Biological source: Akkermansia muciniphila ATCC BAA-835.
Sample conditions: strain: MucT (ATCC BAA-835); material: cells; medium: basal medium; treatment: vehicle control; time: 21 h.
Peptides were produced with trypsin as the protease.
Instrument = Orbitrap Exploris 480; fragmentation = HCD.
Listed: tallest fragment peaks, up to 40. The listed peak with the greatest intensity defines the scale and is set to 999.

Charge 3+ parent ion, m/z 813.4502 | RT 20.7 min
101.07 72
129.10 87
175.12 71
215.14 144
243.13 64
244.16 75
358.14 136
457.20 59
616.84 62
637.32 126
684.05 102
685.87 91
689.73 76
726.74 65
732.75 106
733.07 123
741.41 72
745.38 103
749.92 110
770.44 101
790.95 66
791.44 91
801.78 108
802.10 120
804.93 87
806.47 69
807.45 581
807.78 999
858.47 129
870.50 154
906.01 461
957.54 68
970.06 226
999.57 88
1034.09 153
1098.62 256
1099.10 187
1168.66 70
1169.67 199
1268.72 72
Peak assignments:
mz,ion
807.78,p-NH3+++
807.45,p-H2O+++
906.01,y15++
1098.62,y18++
970.06,y16++
870.50,y14++
1034.09,y17++
215.14,a2+
858.47,y7+
749.92,y12++
732.75,y18+++
745.38,y6+
770.44,y19+++
685.87,y11++
689.73,y17+++
741.41,b12++
101.07,Imm-Q
175.12,y1+
806.47,y13++
957.54,y8+
790.95,b13++
243.13,b2+
Proposed peptide: ELEQKAQIKRQEVIALEQER
Reliability: near certain, 99%
Modified residues: none | Formula: C104H180N32O35 | Backbone bonds with an ion: 13 of 19 | Species: Akkermansia muciniphila | Neutral mass: 2437.329 Da | Order not shown by the fragments: R10-E12, A15-E19